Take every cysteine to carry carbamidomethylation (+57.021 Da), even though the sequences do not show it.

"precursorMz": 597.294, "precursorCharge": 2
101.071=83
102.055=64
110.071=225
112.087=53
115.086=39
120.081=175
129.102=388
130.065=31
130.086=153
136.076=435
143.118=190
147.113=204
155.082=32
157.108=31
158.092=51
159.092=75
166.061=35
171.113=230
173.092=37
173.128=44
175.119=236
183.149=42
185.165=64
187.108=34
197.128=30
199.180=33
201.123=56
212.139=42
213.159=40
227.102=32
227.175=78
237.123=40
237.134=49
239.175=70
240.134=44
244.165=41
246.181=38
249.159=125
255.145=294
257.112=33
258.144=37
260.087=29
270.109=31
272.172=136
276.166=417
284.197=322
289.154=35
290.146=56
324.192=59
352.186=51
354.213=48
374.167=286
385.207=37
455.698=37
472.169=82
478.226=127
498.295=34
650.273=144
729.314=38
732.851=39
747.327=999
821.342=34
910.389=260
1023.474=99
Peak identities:
| m/z | ion |
|---|---|
| 112.087 | immonium R-NH3 |
| 136.076 | immonium Y |
| 143.118 | a(2) |
| 155.082 | PG internal |
| 157.108 | y(1)-H2O |
| 158.092 | y(1)-NH3 |
| 171.113 | b(2) |
| 175.119 | y(1) |
| 199.180 | II-CO internal |
| 227.175 | II internal |
| 260.087 | GDS internal |
| 270.109 | PGD internal |
| 276.166 | y(2) |
| 284.197 | b(3) |
| 374.167 | y(7)++ |
| 455.698 | y(8)++ |
| 472.169 | PGDSD internal |
| 478.226 | y(4) |
| 650.273 | y(6) |
| 729.314 | y(7)-H2O |
| 747.327 | y(7) |
| 910.389 | y(8) |
| 1023.474 | y(9) |
Peptide call: GIIYPGDSDTR - 99%
Modifications: none
Elemental formula: C51H80N14O19
Monoisotopic mass: 1192.5724 Da
Backbone bonds with an ion: 7 of 10
Protein's organism: Homo sapiens
Measured neutral mass: 1192.573 Da
Residues the ladder does not order: G1-I2, G6-D7, S8-D9

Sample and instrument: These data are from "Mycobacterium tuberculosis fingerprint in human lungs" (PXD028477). Organisms in this study: Homo sapiens and Mycobacterium tuberculosis H37Rv. Conditions of this sample: material: exhaled breath condensate; extract: total protein, trypsin digest. Proteolysis: trypsin. Instrument = Q Exactive HF-X.